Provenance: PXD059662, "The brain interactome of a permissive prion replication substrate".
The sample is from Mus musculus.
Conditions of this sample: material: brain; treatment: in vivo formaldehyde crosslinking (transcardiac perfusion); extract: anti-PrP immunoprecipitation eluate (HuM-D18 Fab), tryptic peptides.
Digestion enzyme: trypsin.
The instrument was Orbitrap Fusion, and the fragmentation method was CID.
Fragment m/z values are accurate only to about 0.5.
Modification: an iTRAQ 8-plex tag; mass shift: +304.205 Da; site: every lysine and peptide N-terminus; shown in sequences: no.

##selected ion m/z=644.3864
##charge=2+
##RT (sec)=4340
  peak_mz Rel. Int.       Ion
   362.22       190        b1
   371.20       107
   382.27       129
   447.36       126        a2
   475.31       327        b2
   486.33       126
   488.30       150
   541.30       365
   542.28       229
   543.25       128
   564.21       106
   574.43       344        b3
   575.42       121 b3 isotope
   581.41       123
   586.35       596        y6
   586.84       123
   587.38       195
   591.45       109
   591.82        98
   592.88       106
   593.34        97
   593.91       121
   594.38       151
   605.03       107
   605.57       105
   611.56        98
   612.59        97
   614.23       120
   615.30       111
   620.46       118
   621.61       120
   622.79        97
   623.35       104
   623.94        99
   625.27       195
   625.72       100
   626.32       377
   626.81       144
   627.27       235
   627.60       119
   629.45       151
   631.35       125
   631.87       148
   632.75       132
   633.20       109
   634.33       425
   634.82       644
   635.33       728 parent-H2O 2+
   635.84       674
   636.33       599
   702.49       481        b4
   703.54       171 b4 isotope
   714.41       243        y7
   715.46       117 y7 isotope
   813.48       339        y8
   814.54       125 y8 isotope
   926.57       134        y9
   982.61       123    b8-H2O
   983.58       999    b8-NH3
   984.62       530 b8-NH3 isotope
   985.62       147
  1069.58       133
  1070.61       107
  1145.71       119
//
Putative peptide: GLVQPGGSLR
Probability: 0.50
Other candidates: another sequence or form - 0.50